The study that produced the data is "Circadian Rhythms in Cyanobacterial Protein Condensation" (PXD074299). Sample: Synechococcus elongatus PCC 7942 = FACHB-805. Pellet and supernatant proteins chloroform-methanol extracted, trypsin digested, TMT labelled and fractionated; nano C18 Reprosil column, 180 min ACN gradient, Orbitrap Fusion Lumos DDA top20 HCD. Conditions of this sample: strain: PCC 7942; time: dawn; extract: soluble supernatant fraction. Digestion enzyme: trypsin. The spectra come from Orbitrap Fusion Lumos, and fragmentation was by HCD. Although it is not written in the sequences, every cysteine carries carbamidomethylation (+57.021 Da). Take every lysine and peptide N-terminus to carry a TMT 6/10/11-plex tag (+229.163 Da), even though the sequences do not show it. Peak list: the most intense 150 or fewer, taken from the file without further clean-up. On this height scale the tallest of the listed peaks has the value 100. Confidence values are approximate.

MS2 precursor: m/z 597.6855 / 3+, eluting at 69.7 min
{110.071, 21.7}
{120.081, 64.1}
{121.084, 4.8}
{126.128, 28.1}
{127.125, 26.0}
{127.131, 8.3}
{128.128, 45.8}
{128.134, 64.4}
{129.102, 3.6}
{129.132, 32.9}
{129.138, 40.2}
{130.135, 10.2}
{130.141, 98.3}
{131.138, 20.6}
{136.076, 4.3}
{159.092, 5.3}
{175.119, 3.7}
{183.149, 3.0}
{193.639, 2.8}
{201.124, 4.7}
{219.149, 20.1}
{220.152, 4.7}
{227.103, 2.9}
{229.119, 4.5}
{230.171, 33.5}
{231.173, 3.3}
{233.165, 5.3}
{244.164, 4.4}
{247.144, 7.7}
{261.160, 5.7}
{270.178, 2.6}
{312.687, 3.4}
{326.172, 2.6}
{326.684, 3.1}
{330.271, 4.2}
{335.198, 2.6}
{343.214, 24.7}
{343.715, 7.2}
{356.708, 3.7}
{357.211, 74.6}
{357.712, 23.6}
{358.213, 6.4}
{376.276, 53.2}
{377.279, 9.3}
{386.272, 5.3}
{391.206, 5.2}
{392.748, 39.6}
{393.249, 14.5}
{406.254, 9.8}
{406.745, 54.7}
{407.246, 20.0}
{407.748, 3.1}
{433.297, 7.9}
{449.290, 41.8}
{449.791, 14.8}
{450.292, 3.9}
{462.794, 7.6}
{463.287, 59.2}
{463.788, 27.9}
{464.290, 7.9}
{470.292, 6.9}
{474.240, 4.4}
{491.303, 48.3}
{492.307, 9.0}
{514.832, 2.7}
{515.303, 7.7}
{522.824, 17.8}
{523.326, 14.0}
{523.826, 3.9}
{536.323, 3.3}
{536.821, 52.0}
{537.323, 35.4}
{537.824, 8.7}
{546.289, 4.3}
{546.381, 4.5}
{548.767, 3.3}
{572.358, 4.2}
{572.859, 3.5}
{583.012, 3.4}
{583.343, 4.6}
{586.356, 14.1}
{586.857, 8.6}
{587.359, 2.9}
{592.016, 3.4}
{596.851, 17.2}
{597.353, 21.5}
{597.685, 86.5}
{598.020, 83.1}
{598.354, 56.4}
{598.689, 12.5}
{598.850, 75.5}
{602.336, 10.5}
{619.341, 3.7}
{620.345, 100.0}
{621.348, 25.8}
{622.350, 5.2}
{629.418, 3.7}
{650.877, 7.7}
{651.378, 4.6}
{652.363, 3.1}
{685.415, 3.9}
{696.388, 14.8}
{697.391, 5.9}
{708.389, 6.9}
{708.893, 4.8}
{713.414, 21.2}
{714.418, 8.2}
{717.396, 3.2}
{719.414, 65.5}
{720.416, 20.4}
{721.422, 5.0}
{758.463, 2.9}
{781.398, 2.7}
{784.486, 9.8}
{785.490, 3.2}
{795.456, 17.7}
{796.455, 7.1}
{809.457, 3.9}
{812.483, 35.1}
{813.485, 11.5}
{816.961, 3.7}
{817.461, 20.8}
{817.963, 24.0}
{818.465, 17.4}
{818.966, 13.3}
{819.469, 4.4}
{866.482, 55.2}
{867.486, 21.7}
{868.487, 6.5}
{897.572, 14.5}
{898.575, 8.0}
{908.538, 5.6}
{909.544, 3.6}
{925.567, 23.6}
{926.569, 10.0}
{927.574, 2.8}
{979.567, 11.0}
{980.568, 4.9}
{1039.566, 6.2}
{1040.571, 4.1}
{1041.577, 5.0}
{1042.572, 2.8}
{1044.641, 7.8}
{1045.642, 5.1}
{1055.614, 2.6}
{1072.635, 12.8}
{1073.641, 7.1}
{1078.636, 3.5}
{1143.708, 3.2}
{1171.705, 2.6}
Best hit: RTPEVIFVEDK, 0.99
Molecular formula: C76[13C]8H137N17[15N]2O23; Calculated monoisotopic mass: 1790.0344 Da; Error: +0.2 ppm; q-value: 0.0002; Protein's organism: Synechococcus elongatus; Order taken from the database: P3-E4
Peak assignments:
m/z 120.081: imm(F)
m/z 121.084: imm(F)+i
m/z 126.128: reporter
m/z 127.125: reporter
m/z 127.131: reporter
m/z 128.128: reporter
m/z 128.134: reporter
m/z 129.132: reporter
m/z 129.138: reporter
m/z 130.135: reporter
m/z 130.141: reporter
m/z 131.138: reporter
m/z 193.639: b1²⁺
m/z 201.124: internal EV-CO
m/z 219.149: internal FV-CO
m/z 220.152: internal FV-CO+i
m/z 227.103: internal PE
m/z 229.119: internal EV
m/z 230.171: cleaved tag
m/z 231.173: cleaved tag+i
m/z 233.165: internal IF-CO
m/z 244.164: b2²⁺
m/z 247.144: internal FV
m/z 261.160: internal IF
m/z 326.172: internal PEV
m/z 357.211: b4²⁺
m/z 357.712: b4²⁺+i
m/z 358.213: b4²⁺+2i
m/z 376.276: y1
m/z 377.279: y1+i
m/z 386.272: b1
m/z 406.745: b5²⁺
m/z 407.246: b5²⁺+i
m/z 407.748: b5²⁺+2i
m/z 463.287: b6²⁺
m/z 463.788: b6²⁺+i
m/z 464.290: b6²⁺+2i
m/z 470.292: b2-NH3
m/z 491.303: y2
m/z 492.307: y2+i
m/z 536.821: b7²⁺
m/z 537.323: b7²⁺+i
m/z 537.824: b7²⁺+2i
m/z 586.356: b8²⁺
m/z 586.857: b8²⁺+i
m/z 587.359: b8²⁺+2i
m/z 592.016: p-NH3³⁺
m/z 597.685: p³⁺
m/z 598.020: p³⁺+i
m/z 598.354: p³⁺+2i
m/z 598.689: p³⁺+3i
m/z 602.336: y3-H2O
m/z 620.345: y3
m/z 621.348: y3+i
m/z 622.350: y3+2i
m/z 650.877: b9²⁺
m/z 651.378: b9²⁺+i
m/z 685.415: a4
m/z 696.388: b4-NH3
m/z 697.391: b4-NH3+i
m/z 708.389: b10²⁺
m/z 708.893: b10²⁺+i
m/z 713.414: b4
m/z 714.418: b4+i
m/z 719.414: y4
m/z 720.416: y4+i
m/z 721.422: y4+2i
m/z 784.486: a5
m/z 785.490: a5+i
m/z 795.456: b5-NH3
m/z 796.455: b5-NH3+i
m/z 812.483: b5
m/z 813.485: b5+i
m/z 866.482: y5
m/z 867.486: y5+i
m/z 868.487: y5+2i
m/z 897.572: a6
m/z 898.575: a6+i
m/z 908.538: b6-NH3
m/z 909.544: b6-NH3+i
m/z 925.567: b6
m/z 926.569: b6+i
m/z 927.574: b6+2i
m/z 979.567: y6
m/z 980.568: y6+i
m/z 1044.641: a7
m/z 1045.642: a7+i
m/z 1055.614: b7-NH3
m/z 1072.635: b7
m/z 1073.641: b7+i
m/z 1078.636: y7
m/z 1143.708: a8
m/z 1171.705: b8